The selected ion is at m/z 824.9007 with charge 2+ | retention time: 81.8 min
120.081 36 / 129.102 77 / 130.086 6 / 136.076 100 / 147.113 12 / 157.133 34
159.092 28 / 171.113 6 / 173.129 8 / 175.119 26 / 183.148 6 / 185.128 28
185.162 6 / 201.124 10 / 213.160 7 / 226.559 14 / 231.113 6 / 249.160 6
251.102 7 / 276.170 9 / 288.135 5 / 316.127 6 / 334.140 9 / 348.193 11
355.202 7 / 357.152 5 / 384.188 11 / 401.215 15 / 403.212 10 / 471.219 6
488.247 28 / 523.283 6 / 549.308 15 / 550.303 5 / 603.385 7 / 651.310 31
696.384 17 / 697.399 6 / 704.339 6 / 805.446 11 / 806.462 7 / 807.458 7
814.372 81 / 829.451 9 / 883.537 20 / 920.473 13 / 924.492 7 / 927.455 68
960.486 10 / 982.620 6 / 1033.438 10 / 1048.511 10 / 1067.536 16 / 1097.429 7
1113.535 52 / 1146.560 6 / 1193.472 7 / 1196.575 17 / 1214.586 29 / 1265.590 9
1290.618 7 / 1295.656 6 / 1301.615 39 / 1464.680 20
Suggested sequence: ALYSTWIYYSPER (0.99)
PTMs: none
Chemical formula: C79H109N17O22
Explained intensity: 58%
Backbone bonds with an ion: 10 of 12
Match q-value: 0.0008
Observed mass: 1647.787 Da
Stretches of unproven order: A1-L2, P11-E12
What each peak is:
120.081 36 unknown / 129.102 77 unknown / 130.086 6 unknown / 136.076 100 imm Y / 147.113 12 unknown / 157.133 34 a2
159.092 28 imm W / 171.113 6 unknown / 173.129 8 unknown / 175.119 26 y1 / 183.148 6 unknown / 185.128 28 b2
185.162 6 unknown / 201.124 10 unknown / 213.160 7 unknown / 226.559 14 unknown / 231.113 6 unknown / 249.160 6 unknown
251.102 7 int YS / 276.170 9 unknown / 288.135 5 int TW / 316.127 6 unknown / 334.140 9 unknown / 348.193 11 b3
355.202 7 unknown / 357.152 5 unknown / 384.188 11 y3-NH3 / 401.215 15 y3 / 403.212 10 unknown / 471.219 6 y4-NH3
488.247 28 y4 / 523.283 6 unknown / 549.308 15 unknown / 550.303 5 unknown / 603.385 7 unknown / 651.310 31 y5
696.384 17 unknown / 697.399 6 unknown / 704.339 6 b6-H2O / 805.446 11 unknown / 806.462 7 unknown / 807.458 7 unknown
814.372 81 y6 / 829.451 9 unknown / 883.537 20 unknown / 920.473 13 unknown / 924.492 7 unknown / 927.455 68 y7
960.486 10 unknown / 982.620 6 unknown / 1033.438 10 unknown / 1048.511 10 unknown / 1067.536 16 unknown / 1097.429 7 unknown
1113.535 52 y8 / 1146.560 6 unknown / 1193.472 7 unknown / 1196.575 17 y9-H2O / 1214.586 29 y9 / 1265.590 9 unknown
1290.618 7 unknown / 1295.656 6 unknown / 1301.615 39 y10 / 1464.680 20 y11

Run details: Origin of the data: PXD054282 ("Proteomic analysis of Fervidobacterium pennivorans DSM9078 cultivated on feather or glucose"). This sample is of Fervidobacterium pennivorans DSM 9078 origin. Enzyme: trypsin. The mass spectrometer was Orbitrap Exploris 480.